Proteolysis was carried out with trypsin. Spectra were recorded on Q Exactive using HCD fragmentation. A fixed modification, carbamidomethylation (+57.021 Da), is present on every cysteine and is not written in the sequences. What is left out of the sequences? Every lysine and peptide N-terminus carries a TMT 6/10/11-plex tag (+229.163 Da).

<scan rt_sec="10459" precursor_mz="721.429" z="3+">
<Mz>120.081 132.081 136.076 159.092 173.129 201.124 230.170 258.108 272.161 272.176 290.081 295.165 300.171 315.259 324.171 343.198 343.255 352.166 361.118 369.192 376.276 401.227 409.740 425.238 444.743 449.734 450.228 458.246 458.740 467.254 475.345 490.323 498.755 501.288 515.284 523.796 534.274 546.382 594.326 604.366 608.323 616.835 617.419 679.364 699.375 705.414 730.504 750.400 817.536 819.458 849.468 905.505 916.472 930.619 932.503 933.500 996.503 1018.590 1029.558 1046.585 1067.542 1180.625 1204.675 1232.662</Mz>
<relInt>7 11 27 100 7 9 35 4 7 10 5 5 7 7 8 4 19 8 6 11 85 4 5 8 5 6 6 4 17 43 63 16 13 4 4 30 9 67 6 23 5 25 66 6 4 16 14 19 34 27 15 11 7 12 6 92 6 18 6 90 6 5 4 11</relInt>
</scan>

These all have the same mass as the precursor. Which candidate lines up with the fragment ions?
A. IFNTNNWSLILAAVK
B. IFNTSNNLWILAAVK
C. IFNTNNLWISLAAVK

C
Per candidate, the matched b and y ions number 11 for A, 9 for B and 15 for C.

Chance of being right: 99%
Peak labels: 159.092 is imm(W); 933.500 is b6; 1046.585 is b7; 376.276 is y1; 546.382 is y3; 617.419 is y4; 475.345 is y2; 230.170 is intact tag; 817.536 is y6; 819.458 is b5; 604.366 is b3; 343.255 is b1; 1018.590 is a7; 705.414 is b4; 490.323 is b2; 730.504 is y5; 930.619 is y7; 1232.662 is b8; 905.505 is a6; 272.176 is int LW-CO; 201.124 is int IS; 300.171 is int LW; 315.259 is a1; 272.161 is int SLA; 916.472 is b6-NH3; 120.081 is imm(F); 173.129 is int IS-CO; 1029.558 is b7-NH3; 343.198 is int SLAA; 1204.675 is a8